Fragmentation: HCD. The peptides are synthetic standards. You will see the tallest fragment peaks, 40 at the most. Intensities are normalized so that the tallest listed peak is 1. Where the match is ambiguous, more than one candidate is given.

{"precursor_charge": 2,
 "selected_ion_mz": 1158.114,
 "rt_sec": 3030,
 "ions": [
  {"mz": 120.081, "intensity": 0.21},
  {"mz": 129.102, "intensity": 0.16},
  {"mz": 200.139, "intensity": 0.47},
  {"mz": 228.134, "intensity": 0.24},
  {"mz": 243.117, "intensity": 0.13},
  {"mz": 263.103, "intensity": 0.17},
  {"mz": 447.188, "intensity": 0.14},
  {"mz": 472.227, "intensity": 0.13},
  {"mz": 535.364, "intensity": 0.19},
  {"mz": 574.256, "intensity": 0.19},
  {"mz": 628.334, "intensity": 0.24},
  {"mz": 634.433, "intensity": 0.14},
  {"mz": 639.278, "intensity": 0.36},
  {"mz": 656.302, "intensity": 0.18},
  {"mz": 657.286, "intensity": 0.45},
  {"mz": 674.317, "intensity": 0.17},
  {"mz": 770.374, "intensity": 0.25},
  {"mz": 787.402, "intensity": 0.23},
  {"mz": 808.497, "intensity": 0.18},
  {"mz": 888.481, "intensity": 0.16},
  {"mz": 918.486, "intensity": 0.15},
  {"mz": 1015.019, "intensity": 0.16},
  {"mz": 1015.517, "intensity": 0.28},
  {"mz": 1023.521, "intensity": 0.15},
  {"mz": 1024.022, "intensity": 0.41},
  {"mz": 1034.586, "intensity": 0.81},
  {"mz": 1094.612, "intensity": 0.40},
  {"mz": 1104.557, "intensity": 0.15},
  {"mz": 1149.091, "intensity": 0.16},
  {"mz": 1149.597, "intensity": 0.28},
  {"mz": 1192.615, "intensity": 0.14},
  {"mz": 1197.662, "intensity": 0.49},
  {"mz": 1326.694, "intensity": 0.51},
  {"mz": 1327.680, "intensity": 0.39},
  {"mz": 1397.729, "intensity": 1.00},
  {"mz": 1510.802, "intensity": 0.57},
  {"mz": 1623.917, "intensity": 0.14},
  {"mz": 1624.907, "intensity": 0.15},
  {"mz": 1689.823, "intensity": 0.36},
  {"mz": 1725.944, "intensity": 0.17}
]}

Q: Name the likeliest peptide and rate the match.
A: QVFDTTLLAEYPESSVKLFK
Chance of being right: 99%

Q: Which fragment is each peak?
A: y4 (535.364), y5 +V (634.433), y7 +SS (808.497), y9 +PE (1034.586), y10 +Y (1197.662), y11 +E (1326.694), y12 +A (1397.729), y13 +L (1510.802), y14 +L (1623.917), b2 +QV (228.134), b8 (918.486), y1-H2O (129.102), b4-H2O (472.227), b5-NH3 (574.256), b6-H2O (674.317), b7-H2O (787.402), a2 (200.139), precursor-H2O++ (1149.091), precursor-NH3++ (1149.597), internal-FD (263.103), internal-PESSVK (628.334), immonium F (120.081), y14 iso1 (1624.907)

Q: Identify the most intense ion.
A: The signal at m/z 1397.729 is annotated y12: the last 12 residues (AEYPESSVKLFK), charge 1+.

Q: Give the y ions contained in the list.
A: y4, y5, y7, y9, y10, y11, y12, y13 and y14.

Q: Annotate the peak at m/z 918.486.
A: The signal at m/z 918.486 corresponds to b8, namely the first 8 residues (QVFDTTLL), charge 1+.

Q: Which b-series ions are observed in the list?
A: b2 and b8.